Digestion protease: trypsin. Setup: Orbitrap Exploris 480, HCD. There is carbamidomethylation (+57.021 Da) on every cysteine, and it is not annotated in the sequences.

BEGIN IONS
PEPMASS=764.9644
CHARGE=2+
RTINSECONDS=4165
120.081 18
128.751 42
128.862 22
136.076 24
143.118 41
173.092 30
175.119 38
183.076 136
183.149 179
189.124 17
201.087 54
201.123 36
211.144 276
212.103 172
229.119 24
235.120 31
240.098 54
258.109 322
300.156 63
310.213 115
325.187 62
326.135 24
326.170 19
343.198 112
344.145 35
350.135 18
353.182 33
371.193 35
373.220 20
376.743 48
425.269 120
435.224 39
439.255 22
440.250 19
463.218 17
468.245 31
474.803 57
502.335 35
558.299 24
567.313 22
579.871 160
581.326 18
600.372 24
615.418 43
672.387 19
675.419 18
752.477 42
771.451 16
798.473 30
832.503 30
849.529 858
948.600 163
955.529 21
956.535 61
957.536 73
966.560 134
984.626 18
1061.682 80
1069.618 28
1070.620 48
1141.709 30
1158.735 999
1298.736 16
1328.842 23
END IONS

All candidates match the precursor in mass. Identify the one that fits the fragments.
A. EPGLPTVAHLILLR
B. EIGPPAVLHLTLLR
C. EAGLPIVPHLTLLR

C (EAGLPIVPHLTLLR). Matched b and y ions per candidate: 1 for A, 5 for B and 17 for C.

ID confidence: high
Ion assignments: 1158.735 is y10, 849.529 is y7, 258.109 is b3, 211.144 is LP internal, 183.149 is LP-CO internal, 948.600 is y8, 579.871 is y10++, 183.076 is b2-H2O, 425.269 is y7++, 310.213 is PIV internal, 343.198 is a4, 1061.682 is y9, 474.803 is y8++, 201.087 is b2, 240.098 is b3-H2O, 615.418 is y5, 752.477 is y6, 175.119 is y1, 502.335 is y4, 371.193 is b4, 353.182 is b4-H2O, 235.120 is PH internal, 468.245 is b5, 832.503 is y7-NH3, 173.092 is a2, 1141.709 is y10-NH3, 1328.842 is y12, 440.250 is a5, 675.419 is PHLTLL internal, 581.326 is b6